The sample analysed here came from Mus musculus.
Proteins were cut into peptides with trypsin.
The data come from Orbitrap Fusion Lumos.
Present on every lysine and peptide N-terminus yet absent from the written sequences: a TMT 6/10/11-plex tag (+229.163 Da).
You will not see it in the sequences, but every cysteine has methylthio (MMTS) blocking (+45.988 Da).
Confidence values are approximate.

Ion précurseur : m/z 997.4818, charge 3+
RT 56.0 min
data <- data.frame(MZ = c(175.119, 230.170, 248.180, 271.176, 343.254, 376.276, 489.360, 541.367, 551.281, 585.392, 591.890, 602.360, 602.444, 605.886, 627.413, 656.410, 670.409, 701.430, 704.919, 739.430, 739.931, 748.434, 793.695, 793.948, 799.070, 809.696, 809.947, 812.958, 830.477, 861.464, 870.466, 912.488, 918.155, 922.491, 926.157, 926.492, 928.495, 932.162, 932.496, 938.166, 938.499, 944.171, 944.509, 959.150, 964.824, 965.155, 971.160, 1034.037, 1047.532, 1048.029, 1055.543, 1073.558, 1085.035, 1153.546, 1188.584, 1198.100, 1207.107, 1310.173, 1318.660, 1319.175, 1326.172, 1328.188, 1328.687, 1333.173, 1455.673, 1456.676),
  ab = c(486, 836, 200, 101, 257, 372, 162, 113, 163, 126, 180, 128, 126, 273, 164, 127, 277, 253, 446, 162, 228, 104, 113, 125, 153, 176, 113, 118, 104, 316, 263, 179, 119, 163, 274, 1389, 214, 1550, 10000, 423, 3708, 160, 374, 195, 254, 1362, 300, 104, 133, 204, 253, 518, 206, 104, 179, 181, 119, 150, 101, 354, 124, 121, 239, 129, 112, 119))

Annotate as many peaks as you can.
mz,ion
175.12,y(1) +R
602.36,y(5)
701.43,y(6) +V
830.48,y(7) +E
944.51,y(8) +N
1073.56,y(9) +E
1188.58,y(10) +D
343.25,b(1) +L
627.41,b(3) +QR
541.37,b(5)++ +PK
605.89,b(6)++ +E
670.41,b(7)++ +E
271.18,y(2)-NH3
1055.54,y(9)-H2O
704.92,b(8)-H3PO4++
964.82,p-H3PO4+++
230.17,whole tag

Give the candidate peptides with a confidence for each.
{"LQRPKEES(ph)S(ph)EDENEVSNILR": "confident, 99%"}

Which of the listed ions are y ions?
y1, y5, y6, y7, y8, y9 and y10.

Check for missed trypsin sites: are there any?
missed=1; after K5.

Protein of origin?
OTU domain-containing protein 4 (Otud4, B2RRE7), residues 1009 to 1028.

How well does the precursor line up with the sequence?
The deviation from the calculated m/z of 997.4806 is +1.2 ppm.